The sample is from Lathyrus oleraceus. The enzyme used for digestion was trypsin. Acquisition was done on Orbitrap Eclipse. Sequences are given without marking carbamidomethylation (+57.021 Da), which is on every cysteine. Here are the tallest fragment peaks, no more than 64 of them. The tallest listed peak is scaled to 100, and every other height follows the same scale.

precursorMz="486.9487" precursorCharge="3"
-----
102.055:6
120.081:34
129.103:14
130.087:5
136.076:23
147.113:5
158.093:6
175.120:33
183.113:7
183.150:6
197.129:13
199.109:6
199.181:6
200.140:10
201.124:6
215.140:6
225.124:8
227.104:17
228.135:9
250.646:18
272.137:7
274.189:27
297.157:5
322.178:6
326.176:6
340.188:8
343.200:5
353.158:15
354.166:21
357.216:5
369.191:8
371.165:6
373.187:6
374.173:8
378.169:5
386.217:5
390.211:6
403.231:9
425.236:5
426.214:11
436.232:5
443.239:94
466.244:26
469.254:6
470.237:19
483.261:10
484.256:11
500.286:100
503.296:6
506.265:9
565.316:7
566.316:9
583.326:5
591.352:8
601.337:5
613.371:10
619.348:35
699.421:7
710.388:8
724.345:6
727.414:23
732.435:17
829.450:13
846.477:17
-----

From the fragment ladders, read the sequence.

At charge 3+, a precursor m/z of 486.9487 gives a neutral mass of 1457.824 Da.

Starting from water plus a proton (19.018), the y series reads from the C-terminus:
y1 175.120: +156.102 = R
y2 274.189: +99.069 = V
y3 403.231: +129.042 = E
y4 500.286: +97.055 = P
y5 613.371: +113.085 = L/I
y6 727.414: +114.043 = N
Between the last y ion and the whole peptide (MH+): 731.42 = a gap of unknown composition

The b-ion series, read from the N-terminus, with a start of 1.007 (one proton):
b? 343.200: +342.193 = a gap that could be R + W
b? 506.265: +163.065 = Y
b? 619.348: +113.083 = L/I
b? 732.435: +113.087 = L/I
b? 846.477: +114.042 = N

These singly charged ions give only part of the sequence: [342.193 Da]YLLNLPEVR. L is written for L/I.

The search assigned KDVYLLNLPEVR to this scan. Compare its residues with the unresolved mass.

342.193 = KDV (calculated 342.190)
Peptide mass: 1457.824 Da (calculated).

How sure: high
Matched peaks: 102.055 immonium E | 136.076 immonium Y | 158.093 y1-NH3 | 175.120 y1 | 200.140 internal LN-CO | 227.104 b2-NH3 | 228.135 internal LN | 250.646 y4^2 | 274.189 y2 | 322.178 internal LPE-H2O | 326.176 b3-NH3 | 340.188 internal LPE | 343.200 b3 | 378.169 internal DVY | 403.231 y3 | 483.261 y4-NH3 | 500.286 y4 | 506.265 b4 | 591.352 a5 | 601.337 b5-H2O | 613.371 y5 | 619.348 b5 | 710.388 y6-NH3 | 727.414 y6 | 732.435 b6 | 829.450 b7-NH3 | 846.477 b7